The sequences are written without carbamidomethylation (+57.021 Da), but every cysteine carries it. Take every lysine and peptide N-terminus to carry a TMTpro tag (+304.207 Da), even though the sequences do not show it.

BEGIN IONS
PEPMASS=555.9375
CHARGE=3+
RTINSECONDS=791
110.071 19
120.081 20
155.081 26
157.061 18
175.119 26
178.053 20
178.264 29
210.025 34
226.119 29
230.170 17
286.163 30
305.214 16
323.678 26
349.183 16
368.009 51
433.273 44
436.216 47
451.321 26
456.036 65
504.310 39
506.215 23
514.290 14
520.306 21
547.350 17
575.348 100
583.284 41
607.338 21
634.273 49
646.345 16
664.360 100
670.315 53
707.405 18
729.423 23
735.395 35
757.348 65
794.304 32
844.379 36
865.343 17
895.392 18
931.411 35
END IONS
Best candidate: QSSGASSSSFSSSR, firm
Modifications: only the fixed ones | Error: -1.2 ppm | Backbone bonds with an ion: 12 of 13 | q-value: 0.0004 | Source protein: ATP-dependent RNA helicase DDX3X (Ddx3x, Q62167) | Position in protein: 604-617 | Protein's organism: Mus musculus
Interpreted peaks: 175.119 is y1+ +R, 349.183 is y3+ +SS, 436.216 is y4+ +S, 583.284 is y5+ +F, 670.315 is y6+ +S, 757.348 is y7+ +S, 844.379 is y8+ +S, 931.411 is y9+ +S, 433.273 is b1+ +Q, 520.306 is b2+ +S, 607.338 is b3+ +S, 664.360 is b4+ +G, 735.395 is b5+ +A, 646.345 is b4-H2O+, 707.405 is a5+, 120.081 is immonium F, 305.214 is intact tag

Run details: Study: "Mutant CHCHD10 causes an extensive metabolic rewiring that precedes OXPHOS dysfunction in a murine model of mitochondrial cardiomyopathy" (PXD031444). The analysed material came from Mus musculus. Sample conditions: material: heart. Peptides were generated by digestion with trypsin. For these measurements the instrument was Orbitrap Fusion Lumos and fragmentation was done by HCD.